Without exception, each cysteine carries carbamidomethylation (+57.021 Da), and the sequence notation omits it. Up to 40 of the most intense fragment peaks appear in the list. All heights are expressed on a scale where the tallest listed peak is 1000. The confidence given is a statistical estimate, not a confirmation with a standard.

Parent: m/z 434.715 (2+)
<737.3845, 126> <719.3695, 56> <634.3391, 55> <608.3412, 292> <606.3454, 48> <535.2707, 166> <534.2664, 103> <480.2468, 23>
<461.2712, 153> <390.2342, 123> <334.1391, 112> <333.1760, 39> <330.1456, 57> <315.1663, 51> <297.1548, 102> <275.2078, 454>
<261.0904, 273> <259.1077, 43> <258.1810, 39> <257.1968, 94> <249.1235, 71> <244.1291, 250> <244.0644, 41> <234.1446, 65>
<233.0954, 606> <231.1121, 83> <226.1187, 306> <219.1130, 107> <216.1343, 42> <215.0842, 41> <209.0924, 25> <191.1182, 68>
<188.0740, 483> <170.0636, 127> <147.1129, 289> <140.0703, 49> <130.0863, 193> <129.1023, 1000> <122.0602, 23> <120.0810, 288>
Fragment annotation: y1 +K (147.1129), y2 +K (275.2078), y3 +D (390.2342), y4 +A (461.2712), y5 +F (608.3412), y6 +E (737.3845), b2 +ME (261.0904), y1-18 (129.1023), y1-17 (130.0863), y2-18 (257.1968), y2-17 (258.1810), y6-18 (719.3695), a2 (233.0954), internal FA-28 (191.1182), internal DK-28 (216.1343), internal FA (219.1130), internal DK (244.1291), internal ADK (315.1663), internal FAD (334.1391), imm. F (120.0810)
Top candidate: MEFADKK
Assignment confidence: 0.99
Alternative assignments: none
Theoretical neutral mass: 867.4160 Da
Share of listed intensity explained: 70%
Backbone bonds with an ion: 6 of 6
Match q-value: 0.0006
Source protein: Peptidase S9 prolyl oligopeptidase catalytic domain-containing protein (TDE_0100, Q73RI8)
Protein's organism: Treponema denticola
Order not shown by the fragments: none

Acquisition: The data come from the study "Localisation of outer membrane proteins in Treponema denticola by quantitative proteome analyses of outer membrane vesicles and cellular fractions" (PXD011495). Sample origin: Treponema denticola ATCC 35405. The sample: strain: ATCC 35405. Enzyme: trypsin. The spectra were recorded on Q Exactive.